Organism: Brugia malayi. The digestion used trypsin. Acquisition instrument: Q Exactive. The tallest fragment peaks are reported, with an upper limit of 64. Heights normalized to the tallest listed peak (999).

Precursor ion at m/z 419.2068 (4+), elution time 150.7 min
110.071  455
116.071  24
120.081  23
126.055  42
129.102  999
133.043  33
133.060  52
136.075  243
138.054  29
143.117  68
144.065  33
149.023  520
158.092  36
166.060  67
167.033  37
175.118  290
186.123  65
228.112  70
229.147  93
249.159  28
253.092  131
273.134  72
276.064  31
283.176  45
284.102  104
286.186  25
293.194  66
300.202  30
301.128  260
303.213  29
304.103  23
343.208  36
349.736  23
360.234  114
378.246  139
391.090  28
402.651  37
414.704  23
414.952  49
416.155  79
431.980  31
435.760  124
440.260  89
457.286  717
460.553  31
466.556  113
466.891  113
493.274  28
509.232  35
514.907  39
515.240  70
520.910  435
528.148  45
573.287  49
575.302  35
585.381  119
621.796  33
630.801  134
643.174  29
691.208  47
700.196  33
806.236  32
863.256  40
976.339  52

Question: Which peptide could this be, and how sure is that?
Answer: {"IYHDC(cam)DDGIKPGKR": "99%"}

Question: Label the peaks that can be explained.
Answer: 110.071 [immonium H], 133.043 [immonium C(cam)], 136.075 [immonium Y], 158.092 [y1-NH3+], 175.118 [y1+], 186.123 [internal GK], 229.147 [y4++], 249.159 [a2+], 253.092 [internal HD], 273.134 [internal YH-CO], 276.064 [internal DC(cam)], 283.176 [internal KPG], 286.186 [y2-NH3+], 293.194 [y5++], 301.128 [internal YH], 303.213 [y2+], 343.208 [y3-NH3+], 349.736 [y6++], 360.234 [y3+], 378.246 [y7++], 391.090 [internal DC(cam)D], 402.651 [b6++], 414.704 [precursor-H2O++++], 414.952 [precursor-NH3++++], 416.155 [internal YHD], 435.760 [y8++], 440.260 [y4-NH3+], 457.286 [y4+], 466.556 [y12+++], 466.891 [y12+++ M+1], 493.274 [y9++], 520.910 [y13+++], 528.148 [internal HDC(cam)D], 573.287 [y10++], 585.381 [y5+], 621.796 [y11-H2O++], 630.801 [y11++], 976.339 [b8+]

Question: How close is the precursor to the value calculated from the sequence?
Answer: Referenced to the computed m/z of 419.2071, the error is -0.6 ppm.